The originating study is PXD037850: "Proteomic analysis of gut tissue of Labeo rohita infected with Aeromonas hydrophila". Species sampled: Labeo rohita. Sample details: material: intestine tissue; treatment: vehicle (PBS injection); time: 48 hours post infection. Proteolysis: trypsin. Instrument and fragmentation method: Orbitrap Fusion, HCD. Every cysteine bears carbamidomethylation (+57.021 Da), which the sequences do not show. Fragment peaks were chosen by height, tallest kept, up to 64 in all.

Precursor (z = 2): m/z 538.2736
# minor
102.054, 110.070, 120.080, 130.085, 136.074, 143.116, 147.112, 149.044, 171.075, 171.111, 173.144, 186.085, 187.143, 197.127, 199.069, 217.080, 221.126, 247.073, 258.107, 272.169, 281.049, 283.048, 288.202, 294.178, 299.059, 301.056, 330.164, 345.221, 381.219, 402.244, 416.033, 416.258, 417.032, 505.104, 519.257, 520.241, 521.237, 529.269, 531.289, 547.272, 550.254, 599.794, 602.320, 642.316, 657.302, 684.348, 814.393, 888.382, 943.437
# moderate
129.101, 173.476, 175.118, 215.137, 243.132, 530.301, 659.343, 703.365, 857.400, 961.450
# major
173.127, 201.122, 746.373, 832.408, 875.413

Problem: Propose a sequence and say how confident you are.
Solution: SLESENAGLR (almost certain, 99%)

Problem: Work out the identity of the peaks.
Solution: 102.05 = immonium E, 143.12 = internal-GL-CO, 171.11 = internal-GL, 173.13 = a2, 175.12 = y1, 186.09 = internal-NA, 199.07 = internal-ES-H2O, 201.12 = b2, 217.08 = internal-ES, 288.20 = y2, 330.16 = b3, 345.22 = y3, 416.26 = y4, 530.30 = y5, 642.32 = y6-NH3, 659.34 = y6, 746.37 = y7, 857.40 = y8-H2O, 875.41 = y8
Apparently also in the isolation window: LEETAENLR/2 at m/z 537.78, with 243.13 = b2, 402.24 = y3, 602.32 = y5, 703.37 = y6, 832.41 = y7, 961.45 = y8